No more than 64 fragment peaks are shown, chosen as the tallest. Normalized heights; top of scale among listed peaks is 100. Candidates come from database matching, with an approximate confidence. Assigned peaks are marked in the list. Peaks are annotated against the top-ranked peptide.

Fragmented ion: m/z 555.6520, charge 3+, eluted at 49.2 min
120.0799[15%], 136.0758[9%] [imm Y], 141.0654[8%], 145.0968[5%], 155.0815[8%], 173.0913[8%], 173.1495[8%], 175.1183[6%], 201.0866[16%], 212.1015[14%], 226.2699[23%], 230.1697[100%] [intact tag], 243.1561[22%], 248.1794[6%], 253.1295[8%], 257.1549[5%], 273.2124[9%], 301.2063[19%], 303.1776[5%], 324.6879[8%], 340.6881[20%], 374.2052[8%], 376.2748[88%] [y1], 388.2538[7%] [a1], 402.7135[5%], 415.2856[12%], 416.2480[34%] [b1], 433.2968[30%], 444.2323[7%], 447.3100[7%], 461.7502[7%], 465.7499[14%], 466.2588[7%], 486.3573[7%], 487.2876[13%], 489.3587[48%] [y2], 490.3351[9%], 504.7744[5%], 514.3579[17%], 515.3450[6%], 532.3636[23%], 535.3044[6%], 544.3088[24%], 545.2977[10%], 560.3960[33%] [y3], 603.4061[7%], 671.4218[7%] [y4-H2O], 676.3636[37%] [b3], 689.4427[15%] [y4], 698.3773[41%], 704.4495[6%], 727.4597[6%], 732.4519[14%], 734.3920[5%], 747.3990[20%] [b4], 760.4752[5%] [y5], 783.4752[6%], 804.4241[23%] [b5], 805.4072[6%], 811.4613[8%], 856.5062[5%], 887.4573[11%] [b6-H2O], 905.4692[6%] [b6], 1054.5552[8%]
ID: (tmt)-WPYAGTAEAIK(tmt)
Posterior probability: 99%
Modified residues: a TMT 6/10/11-plex tag on the N-terminus and a TMT 6/10/11-plex tag on K11
Chemical formula: C73[13C]8H123N15[15N]2O20
Monoisotopic mass: 1663.9339 Da
From protein: Glutamine amidotransferase-like class 1 domain-containing protein 3, mitochondrial (GATD3, P0DPI2)
Protein's organism: Homo sapiens
Neutral mass: 1663.934 Da
Order not fixed by the main ion series: P2-Y3

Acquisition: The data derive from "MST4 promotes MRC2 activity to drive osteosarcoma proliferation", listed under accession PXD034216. The sample originates from Homo sapiens. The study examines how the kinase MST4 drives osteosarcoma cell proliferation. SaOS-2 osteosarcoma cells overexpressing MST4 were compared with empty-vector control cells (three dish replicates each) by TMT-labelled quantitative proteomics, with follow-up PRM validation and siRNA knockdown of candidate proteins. The peptides result from digestion with trypsin. Mass spectrometer Orbitrap Fusion, fragmentation HCD.